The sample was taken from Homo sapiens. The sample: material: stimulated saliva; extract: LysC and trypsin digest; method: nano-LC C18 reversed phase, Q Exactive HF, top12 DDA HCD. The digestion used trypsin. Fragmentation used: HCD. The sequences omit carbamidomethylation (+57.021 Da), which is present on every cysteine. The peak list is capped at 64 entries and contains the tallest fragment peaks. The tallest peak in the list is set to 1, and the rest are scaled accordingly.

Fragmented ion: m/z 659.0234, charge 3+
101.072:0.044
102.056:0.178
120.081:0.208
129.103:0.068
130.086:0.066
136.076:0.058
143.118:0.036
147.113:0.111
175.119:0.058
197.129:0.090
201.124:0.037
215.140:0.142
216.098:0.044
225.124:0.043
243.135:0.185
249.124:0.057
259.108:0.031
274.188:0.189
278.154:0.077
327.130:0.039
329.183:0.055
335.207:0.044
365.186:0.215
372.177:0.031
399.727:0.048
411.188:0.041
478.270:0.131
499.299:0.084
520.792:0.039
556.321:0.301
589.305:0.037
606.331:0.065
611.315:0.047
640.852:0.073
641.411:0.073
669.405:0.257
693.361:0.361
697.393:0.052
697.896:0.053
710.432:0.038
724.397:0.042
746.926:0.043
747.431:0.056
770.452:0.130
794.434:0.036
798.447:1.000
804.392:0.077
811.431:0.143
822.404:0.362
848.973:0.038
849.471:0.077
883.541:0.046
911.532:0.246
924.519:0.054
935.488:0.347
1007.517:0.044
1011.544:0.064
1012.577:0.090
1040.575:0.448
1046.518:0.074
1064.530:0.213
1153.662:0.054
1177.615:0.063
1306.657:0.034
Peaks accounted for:
101.072 Q immonium
102.056 E immonium
129.103 y1-18
130.086 y1-17
147.113 y1
197.129 internal TL-18
201.124 internal LS
215.140 internal TL
216.098 internal SQ
225.124 internal LE-18
243.135 internal LE
278.154 y2
329.183 internal SQL
335.207 b6^2
365.186 y3
372.177 internal EIE
399.727 b7^2
478.270 y4
499.299 b4
520.792 b9^2
556.321 b5
589.305 y10^2
606.331 y5
641.411 a6
669.405 b6
693.361 y6
770.452 a7
798.447 b7
804.392 y7-18
822.404 y7
883.541 a8
911.532 b8
935.488 y8
1012.577 a9
1040.575 b9
1046.518 y9-18
1064.530 y9
1153.662 b10
1177.615 y10
1306.657 y11
Plausible peptides: {"RTLQGLEIELQ[Deamidated]SQLSMK": 0.99}
Calculated monoisotopic mass: 1974.0456 Da
Mass error: +1.4 ppm
Intensity explained: 79%
Backbone bonds with an ion: 13 of 16
Order not shown by the fragments: R1-Q4